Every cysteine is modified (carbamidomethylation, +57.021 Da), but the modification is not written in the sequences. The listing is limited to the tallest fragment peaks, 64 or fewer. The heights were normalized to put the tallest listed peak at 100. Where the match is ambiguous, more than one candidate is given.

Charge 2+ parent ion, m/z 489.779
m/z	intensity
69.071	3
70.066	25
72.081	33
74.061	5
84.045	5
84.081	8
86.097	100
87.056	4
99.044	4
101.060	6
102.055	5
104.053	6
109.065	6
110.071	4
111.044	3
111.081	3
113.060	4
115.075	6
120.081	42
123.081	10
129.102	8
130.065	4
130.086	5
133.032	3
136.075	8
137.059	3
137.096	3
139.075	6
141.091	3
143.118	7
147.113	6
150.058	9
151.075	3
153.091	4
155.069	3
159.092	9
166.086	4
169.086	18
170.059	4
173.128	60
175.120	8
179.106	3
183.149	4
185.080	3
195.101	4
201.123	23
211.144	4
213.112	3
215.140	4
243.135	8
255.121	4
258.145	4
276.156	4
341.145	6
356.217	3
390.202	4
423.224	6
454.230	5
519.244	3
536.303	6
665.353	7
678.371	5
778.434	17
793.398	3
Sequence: SLLELFEK [99%]
Mods: none; Elemental formula: C46H75N9O14; Intensity explained: 55%; Backbone bonds with an ion: 6 of 7; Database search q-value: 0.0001; Measured neutral mass: 977.543 Da; Order not shown by the fragments: S1-L2
Ion assignments:
ion	m/z
immonium L/I	86.097
a2	173.128
immonium F	120.081
b2	201.123
y6	778.434
y1-H2O	129.102
immonium K-NH3	84.081
int(LE)	243.135
y5	665.353
y3	423.224
y1	147.113
y4	536.303
immonium E	102.055
immonium E-H2O	84.045
y1-NH3	130.086
y2	276.156
int(LE-CO)	215.140
int(ELF)	390.202
y2-H2O	258.145
int(LLE)	356.217
int(ELFE)	519.244

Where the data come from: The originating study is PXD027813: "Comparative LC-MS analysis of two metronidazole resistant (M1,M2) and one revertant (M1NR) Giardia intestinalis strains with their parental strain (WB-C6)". Derived from Giardia lamblia ATCC 50803. Protease for the digest: trypsin. The spectra come from Q Exactive Plus, and fragmentation was by HCD.